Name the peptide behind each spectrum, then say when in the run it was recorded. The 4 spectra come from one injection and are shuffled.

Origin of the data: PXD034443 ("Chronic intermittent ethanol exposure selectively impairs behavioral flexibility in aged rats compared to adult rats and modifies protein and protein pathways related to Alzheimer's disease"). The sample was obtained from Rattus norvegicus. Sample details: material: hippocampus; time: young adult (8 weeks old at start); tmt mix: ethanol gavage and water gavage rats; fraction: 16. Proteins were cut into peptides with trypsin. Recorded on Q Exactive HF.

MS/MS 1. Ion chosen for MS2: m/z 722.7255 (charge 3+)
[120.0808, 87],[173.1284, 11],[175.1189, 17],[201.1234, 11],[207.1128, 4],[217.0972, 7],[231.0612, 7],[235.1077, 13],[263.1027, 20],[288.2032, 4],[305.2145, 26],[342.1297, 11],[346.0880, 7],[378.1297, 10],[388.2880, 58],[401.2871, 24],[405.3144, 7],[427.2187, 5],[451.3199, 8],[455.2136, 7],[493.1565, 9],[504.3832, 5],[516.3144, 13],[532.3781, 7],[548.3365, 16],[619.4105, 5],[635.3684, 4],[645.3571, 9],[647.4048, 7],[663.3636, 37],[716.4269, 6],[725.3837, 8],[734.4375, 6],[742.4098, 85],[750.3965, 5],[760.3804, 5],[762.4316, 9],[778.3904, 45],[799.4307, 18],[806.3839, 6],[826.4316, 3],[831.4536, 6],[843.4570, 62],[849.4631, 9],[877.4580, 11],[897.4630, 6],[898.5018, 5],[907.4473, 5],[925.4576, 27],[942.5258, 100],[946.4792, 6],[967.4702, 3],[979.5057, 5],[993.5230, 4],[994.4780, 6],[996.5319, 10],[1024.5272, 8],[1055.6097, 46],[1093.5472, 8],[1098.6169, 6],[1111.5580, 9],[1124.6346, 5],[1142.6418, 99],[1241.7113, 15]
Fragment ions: 175.1189 [y1+]; 288.2032 [y2+]; 401.2871 [y3+]; 516.3144 [y4+]; 645.3571 [y5+]; 742.4098 [y6+]; 843.4570 [y7+]; 942.5258 [y8+]; 1055.6097 [y9+]; 1142.6418 [y10+]; 1241.7113 [y11+]; 263.1027 [b2+]; 378.1297 [b3+]; 493.1565 [b4+]; 925.4576 [b5+]; 1024.5272 [b6+]; 1111.5580 [b7+]; 996.5319 [b15++]; 725.3837 [y6-NH3+]; 826.4316 [y7-NH3+]; 1124.6346 [y10-H2O+]; 907.4473 [b5-H2O+]; 1093.5472 [b7-H2O+]; 235.1077 [a2+]; 897.4630 [a5+]; 173.1284 [int. SI-CO]; 201.1234 [int. SI]; 231.0612 [int. DD]; 342.1297 [int. PED]; 346.0880 [int. DDD]; 427.2187 [int. VTPE]; 455.2136 [int. PEDI]; 504.3832 [int. K(+304.21)V-CO]; 532.3781 [int. K(+304.21)V]; 548.3365 [int. DK(+304.21)]; 619.4105 [int. K(+304.21)VS]; 647.4048 [int. DK(+304.21)V]; 663.3636 [int. DDK(+304.21)]; 734.4375 [int. DK(+304.21)VS]; 762.4316 [int. DDK(+304.21)V]; 778.3904 [int. DDDK(+304.21)]; 120.0808 [imm(F)]; 305.2145 [intact tag]
Suggested sequence: FDDDK(+304.21)VSIVTPEDILR (0.99)
RT: 79.1 min

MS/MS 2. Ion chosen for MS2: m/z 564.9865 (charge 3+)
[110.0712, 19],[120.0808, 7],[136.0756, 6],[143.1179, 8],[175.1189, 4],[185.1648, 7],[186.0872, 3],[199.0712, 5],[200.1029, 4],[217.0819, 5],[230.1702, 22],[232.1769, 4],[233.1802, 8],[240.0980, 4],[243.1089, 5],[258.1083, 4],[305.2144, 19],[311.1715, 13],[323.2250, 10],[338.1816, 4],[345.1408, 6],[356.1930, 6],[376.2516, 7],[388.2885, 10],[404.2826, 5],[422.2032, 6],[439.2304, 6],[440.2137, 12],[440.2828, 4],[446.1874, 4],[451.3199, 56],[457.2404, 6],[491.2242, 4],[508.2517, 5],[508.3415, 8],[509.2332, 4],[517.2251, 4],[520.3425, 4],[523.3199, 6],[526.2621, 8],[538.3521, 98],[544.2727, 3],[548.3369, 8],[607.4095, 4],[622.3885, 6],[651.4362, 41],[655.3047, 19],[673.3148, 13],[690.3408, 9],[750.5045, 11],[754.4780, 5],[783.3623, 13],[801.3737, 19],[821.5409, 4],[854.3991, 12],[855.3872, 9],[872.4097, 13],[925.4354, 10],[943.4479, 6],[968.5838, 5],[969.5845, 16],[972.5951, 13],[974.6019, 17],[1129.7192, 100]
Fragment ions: 451.3199 [y1+]; 538.3521 [y2+]; 651.4362 [y3+]; 750.5045 [y4+]; 821.5409 [y5+]; 186.0872 [b2+]; 243.1089 [b3+]; 356.1930 [b4+]; 457.2404 [b5+]; 544.2727 [b6+]; 673.3148 [b7+]; 801.3737 [b8+]; 872.4097 [b9+]; 943.4479 [b10+]; 520.3425 [y2-H2O+]; 338.1816 [b4-H2O+]; 439.2304 [b5-H2O+]; 440.2137 [b5-NH3+]; 526.2621 [b6-H2O+]; 655.3047 [b7-H2O+]; 783.3623 [b8-H2O+]; 854.3991 [b9-H2O+]; 855.3872 [b9-NH3+]; 925.4354 [b10-H2O+]; 199.0712 [int. SE-H2O]; 200.1029 [int. QA]; 217.0819 [int. SE]; 240.0980 [int. EQ-H2O]; 258.1083 [int. EQ]; 345.1408 [int. SEQ]; 446.1874 [int. TSEQ]; 305.2144 [intact tag]
Suggested sequence: QGGITSEQAAVISK(+304.21) (0.99)
RT: 47.5 min

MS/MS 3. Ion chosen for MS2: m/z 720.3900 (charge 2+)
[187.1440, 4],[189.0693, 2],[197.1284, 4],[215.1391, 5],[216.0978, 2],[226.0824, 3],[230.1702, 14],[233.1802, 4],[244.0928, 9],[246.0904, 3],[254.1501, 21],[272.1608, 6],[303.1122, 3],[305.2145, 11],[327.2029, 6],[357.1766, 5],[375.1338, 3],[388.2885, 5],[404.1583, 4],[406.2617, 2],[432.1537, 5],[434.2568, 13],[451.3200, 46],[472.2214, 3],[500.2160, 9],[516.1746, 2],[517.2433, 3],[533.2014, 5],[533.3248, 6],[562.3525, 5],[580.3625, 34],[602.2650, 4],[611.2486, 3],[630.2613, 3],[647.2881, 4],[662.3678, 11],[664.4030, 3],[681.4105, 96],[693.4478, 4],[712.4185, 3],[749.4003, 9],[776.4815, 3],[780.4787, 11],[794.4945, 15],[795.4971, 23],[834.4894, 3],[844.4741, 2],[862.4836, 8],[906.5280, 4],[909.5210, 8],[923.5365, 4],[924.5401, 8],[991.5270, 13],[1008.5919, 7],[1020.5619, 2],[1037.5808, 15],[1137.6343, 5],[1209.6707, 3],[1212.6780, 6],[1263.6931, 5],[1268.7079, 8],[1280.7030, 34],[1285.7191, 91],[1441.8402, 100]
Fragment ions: 451.3200 [y1+]; 580.3625 [y2+]; 681.4105 [y3+]; 794.4945 [y4+]; 923.5365 [y5+]; 1037.5808 [y6+]; 215.1391 [b2+]; 272.1608 [b3+]; 517.2433 [b5+]; 562.3525 [y2-H2O+]; 776.4815 [y4-H2O+]; 1020.5619 [y6-NH3+]; 197.1284 [b2-H2O+]; 254.1501 [b3-H2O+]; 500.2160 [b5-NH3+]; 187.1440 [a2+]; 303.1122 [int. GMN]; 357.1766 [int. NEI]; 375.1338 [int. MNE]; 404.1583 [int. TGMN]; 432.1537 [int. GMNE]; 305.2145 [intact tag]
Suggested sequence: LTGMNEITEK(+304.21) (0.99)
RT: 47.5 min

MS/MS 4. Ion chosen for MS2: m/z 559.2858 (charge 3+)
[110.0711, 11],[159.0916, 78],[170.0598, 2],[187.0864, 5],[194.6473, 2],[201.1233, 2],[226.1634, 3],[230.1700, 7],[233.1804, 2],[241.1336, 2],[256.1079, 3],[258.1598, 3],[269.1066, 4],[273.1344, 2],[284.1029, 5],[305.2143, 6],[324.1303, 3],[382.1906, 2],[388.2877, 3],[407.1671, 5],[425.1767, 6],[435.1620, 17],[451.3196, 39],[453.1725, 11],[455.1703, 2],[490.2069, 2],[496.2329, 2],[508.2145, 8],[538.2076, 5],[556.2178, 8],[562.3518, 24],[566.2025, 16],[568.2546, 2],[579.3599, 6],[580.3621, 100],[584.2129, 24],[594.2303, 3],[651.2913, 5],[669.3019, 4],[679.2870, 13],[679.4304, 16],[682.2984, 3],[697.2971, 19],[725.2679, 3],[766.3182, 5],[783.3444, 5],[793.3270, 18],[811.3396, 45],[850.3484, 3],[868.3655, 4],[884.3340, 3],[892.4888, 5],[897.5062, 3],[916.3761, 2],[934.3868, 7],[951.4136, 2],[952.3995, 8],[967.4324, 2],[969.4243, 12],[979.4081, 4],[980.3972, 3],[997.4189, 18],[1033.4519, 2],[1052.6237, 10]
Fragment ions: 451.3196 [y1+]; 226.1634 [y1++]; 580.3621 [y2+]; 679.4304 [y3+]; 453.1725 [b4+]; 584.2129 [b5+]; 697.2971 [b6+]; 811.3396 [b7+]; 997.4189 [b8+]; 562.3518 [y2-H2O+]; 435.1620 [b4-H2O+]; 566.2025 [b5-H2O+]; 679.2870 [b6-H2O+]; 793.3270 [b7-H2O+]; 979.4081 [b8-H2O+]; 980.3972 [b8-NH3+]; 490.2069 [b8-H2O++]; 425.1767 [a4+]; 556.2178 [a5+]; 669.3019 [a6+]; 783.3444 [a7+]; 969.4243 [a8+]; 269.1066 [int. HM]; 324.1303 [int. GEH]; 382.1906 [int. HMI]; 455.1703 [int. GEHM]; 496.2329 [int. HMIN]; 110.0711 [imm(H)]; 159.0916 [imm(W)]; 305.2143 [intact tag]
Suggested sequence: EGEHMINWVEK(+304.21) (0.99)
RT: 51.6 min